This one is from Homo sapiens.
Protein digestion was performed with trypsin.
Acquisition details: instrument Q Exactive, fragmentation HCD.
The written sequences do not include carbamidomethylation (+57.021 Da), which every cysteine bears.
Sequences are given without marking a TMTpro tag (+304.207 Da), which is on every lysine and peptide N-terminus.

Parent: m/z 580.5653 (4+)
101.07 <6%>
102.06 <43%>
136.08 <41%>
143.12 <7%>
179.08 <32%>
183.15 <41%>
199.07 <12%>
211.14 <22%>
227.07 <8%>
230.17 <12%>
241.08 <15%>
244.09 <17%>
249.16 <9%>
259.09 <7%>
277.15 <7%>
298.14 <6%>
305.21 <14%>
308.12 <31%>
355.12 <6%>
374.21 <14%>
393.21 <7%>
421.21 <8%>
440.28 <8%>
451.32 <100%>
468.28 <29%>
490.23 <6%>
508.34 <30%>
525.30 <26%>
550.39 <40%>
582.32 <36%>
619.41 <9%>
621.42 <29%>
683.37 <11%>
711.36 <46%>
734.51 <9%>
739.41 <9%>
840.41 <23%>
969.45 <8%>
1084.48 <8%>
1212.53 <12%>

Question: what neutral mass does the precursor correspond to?
2318.232 Da, calculated as (m/z − 1.00728) × 4.

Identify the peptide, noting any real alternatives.
YGGEEEDQPIYLAVK
Match confidence: 99%

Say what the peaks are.
451.32 y1, 711.36 b4, 102.06 Imm-E, 136.08 Imm-Y, 183.15 int PI-CO, 550.39 y2, 582.32 b3, 621.42 y3, 468.28 b1, 525.30 b2, 840.41 b5, 211.14 int PI, 244.09 int DQ, 241.08 int EE-H2O, 374.21 int PIY, 305.21 cleaved tag, 1212.53 b8, 683.37 a4, 249.16 int IY-CO, 734.51 y4, 440.28 a1, 1084.48 b7, 969.45 b6, 259.09 int EE, 277.15 int IY, 101.07 Imm-Q

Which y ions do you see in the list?
y1, y2, y3 and y4.

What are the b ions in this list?
b1, b2, b3, b4, b5, b6, b7 and b8.

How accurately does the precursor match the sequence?
The calculated m/z comes out at 580.5646, for an error of +1.3 ppm.

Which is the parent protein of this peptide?
Neudesin (NENF, Q9UMX5), residues 55 to 69.